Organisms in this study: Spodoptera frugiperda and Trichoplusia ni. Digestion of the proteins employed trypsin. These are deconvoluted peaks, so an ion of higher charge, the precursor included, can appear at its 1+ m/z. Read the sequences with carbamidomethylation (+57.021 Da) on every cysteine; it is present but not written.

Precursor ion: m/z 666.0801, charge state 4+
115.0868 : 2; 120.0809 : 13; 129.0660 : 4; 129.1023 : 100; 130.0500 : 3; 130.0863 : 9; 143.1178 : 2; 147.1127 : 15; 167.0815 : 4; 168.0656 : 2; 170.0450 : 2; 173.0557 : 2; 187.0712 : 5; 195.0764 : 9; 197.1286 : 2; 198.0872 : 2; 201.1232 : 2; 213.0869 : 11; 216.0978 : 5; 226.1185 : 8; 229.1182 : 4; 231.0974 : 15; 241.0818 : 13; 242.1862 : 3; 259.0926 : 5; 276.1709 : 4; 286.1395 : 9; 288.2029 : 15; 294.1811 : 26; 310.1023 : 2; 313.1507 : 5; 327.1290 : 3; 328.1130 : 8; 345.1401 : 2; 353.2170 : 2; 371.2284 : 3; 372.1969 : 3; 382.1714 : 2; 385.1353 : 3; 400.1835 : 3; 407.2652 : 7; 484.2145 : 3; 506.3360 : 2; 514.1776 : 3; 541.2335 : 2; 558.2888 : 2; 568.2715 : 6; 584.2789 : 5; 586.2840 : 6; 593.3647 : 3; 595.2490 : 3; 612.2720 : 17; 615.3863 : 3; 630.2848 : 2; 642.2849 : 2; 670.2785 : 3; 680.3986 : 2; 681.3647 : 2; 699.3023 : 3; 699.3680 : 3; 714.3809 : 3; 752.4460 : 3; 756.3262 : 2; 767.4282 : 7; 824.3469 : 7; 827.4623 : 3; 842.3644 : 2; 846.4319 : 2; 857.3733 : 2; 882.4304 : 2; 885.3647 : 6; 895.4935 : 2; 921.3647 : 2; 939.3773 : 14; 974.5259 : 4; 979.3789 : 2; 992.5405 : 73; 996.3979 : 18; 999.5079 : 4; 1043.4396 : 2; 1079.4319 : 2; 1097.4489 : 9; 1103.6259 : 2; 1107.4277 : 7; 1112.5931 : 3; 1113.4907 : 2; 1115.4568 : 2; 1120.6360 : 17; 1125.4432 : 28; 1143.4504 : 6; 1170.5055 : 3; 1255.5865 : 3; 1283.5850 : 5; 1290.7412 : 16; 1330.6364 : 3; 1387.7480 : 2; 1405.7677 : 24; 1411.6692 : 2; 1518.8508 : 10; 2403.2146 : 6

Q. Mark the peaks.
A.
immonium F	120.0809
y1-H2O	129.1023
y1-NH3	130.0863
y1	147.1127
internal DG	173.0557
internal GE	187.0712
internal SQ-H2O	198.0872
internal LD-CO	201.1232
internal PD	213.0869
internal SQ	216.0978
internal PQ	226.1185
internal LD	229.1182
a2	231.0974
b2-H2O	241.0818
internal LK	242.1862
b2	259.0926
y2-H2O	276.1709
internal LDG	286.1395
y2	294.1811
internal PQS	313.1507
internal ESQ-H2O	327.1290
b3-H2O	328.1130
internal ESQ	345.1401
internal SQR	372.1969
internal PDDG	385.1353
internal PQSS	400.1835
y3	407.2652
internal RPDD	484.2145
y4	506.3360
internal PDDGE	514.1776
internal PQSSSV	586.2840
y5	593.3647
b5-H2O	612.2720
b5	630.2848
y6	680.3986
y7	767.4282
b7-H2O	824.3469
b7	842.3644
y8	895.4935
b8-H2O	939.3773
y9-H2O	974.5259
y9	992.5405
b9-H2O	996.3979
a10	1115.4568
y10	1120.6360
b10-H2O	1125.4432
b10	1143.4504
y12	1290.7412
y13-H2O	1387.7480
y13	1405.7677
y14	1518.8508
y22	2403.2146

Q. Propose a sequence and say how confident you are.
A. EESQRPDDGELDGLKPQSSSVIFK 99%

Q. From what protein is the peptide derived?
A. Eukaryotic translation initiation factor 3 subunit G (LOC118281627, A0A9R0DK98, Spodoptera frugiperda), residues 104 to 127 (shared; other genes: 2).

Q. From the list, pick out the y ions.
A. y1, y2, y3, y4, y5, y6, y7, y8, y9, y10, y12, y13, y14 and y22.

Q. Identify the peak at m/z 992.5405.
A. m/z 992.5405: y9, the last 9 residues (PQSSSVIFK), charge 1+.

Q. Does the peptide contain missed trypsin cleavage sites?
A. No missed cleavages.